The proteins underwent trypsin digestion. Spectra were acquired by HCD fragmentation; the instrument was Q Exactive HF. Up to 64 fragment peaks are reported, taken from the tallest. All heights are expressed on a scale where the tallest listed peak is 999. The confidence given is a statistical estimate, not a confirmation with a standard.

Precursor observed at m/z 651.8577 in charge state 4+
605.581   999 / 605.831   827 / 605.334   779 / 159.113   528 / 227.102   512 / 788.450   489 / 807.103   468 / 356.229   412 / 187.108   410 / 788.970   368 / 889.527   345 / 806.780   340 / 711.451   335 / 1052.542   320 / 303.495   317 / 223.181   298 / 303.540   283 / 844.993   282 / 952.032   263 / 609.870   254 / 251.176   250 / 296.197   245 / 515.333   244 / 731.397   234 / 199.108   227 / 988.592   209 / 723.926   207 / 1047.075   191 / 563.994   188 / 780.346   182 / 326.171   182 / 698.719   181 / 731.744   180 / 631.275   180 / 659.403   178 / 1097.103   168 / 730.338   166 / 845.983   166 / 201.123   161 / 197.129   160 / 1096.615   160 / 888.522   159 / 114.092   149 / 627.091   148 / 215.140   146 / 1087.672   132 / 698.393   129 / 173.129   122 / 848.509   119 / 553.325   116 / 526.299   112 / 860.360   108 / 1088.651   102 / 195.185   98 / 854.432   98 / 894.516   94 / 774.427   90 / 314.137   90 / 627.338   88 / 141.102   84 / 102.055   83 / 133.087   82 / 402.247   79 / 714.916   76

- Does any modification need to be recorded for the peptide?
  Modified: yes (oxidation to kynurenine on W6).

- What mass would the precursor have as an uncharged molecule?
  (m/z − 1.00728) × 4 = 2603.402 Da.

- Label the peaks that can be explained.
  y3+ +LNR 402.247, y4+ +L 515.333, y6+ +PV 711.451, y6++ 356.229, y7+ +H 848.509, y9++ +KE 553.325, y10++ +I 609.870, y11++ +V 659.403, y12++ +E 723.926, y13++ +E 788.450, y14++ +L 844.993, y15++ +V 894.516, y16++ +D 952.032, y17++ +W(+3.99) 1047.075, y17+++ 698.393, y18++ +V 1096.615, y18+++ 731.397, y19+++ +E 774.427, y20+++ +P 806.780, y20++++ 605.334, y21++++ +S 627.091, b2+ +VS 187.108, y12-H2O++ 714.916, a2+ 159.113, internal SPE 314.137, internal PEV 326.171, internal PEVW(+3.99)D 631.275, internal PEVW(+3.99)DV 730.338, Imm-E 102.055, y20++++ iso1 605.581, y20++++ iso2 605.831, y21++++ iso1 627.338

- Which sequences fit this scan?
  VSPEVW(+3.99)DVLEEVIKEHPVLLNR, strong, 90%